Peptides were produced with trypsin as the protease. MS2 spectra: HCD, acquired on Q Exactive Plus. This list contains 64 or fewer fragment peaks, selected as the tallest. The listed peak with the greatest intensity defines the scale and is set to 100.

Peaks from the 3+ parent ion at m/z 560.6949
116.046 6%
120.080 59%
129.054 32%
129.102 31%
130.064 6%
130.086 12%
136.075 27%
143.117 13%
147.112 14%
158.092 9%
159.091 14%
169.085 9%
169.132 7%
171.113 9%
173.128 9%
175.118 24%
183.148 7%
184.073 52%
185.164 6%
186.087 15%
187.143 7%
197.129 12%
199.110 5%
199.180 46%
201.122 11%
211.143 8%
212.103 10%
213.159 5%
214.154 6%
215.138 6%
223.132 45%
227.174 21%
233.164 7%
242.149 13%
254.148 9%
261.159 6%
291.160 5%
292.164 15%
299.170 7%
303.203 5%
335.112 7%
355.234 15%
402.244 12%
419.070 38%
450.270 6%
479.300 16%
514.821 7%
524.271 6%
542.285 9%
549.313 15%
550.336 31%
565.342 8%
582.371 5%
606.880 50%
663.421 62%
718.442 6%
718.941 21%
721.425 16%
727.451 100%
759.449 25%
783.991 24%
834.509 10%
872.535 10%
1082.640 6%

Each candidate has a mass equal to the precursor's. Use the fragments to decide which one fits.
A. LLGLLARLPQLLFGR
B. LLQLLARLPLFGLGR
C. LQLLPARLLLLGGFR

Result: B, LLQLLARLPLFGLGR.

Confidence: 99%
Peak annotations:
| m/z | ion |
|---|---|
| 175.118 | y1 |
| 402.244 | y4 |
| 549.313 | y5 |
| 759.449 | y7 |
| 872.535 | y8 |
| 514.821 | y9^2+ |
| 550.336 | y10^2+ |
| 606.880 | y11^2+ |
| 663.421 | y12^2+ |
| 727.451 | y13^2+ |
| 783.991 | y14^2+ |
| 227.174 | b2 |
| 355.234 | b3 |
| 158.092 | y1-17 |
| 1082.640 | y10-17 |
| 718.941 | y13-17^2+ |
| 199.180 | a2 |
| 143.117 | internal-GL-28 |
| 171.113 | internal-GL |
| 183.148 | internal-LP-28 |
| 211.143 | internal-LP |
| 214.154 | internal-LQ-28 |
| 233.164 | internal-LF-28 |
| 242.149 | internal-LQ |
| 261.159 | internal-LF |
| 120.080 | imm. F |
Probably co-isolated: ANIIFNTALGTIFGVK, charge 3, m/z 560.32; its peaks: y1 147.112, b2 186.087, b3 299.170, y3 303.203, y4 450.270, y7 721.425, y8 834.509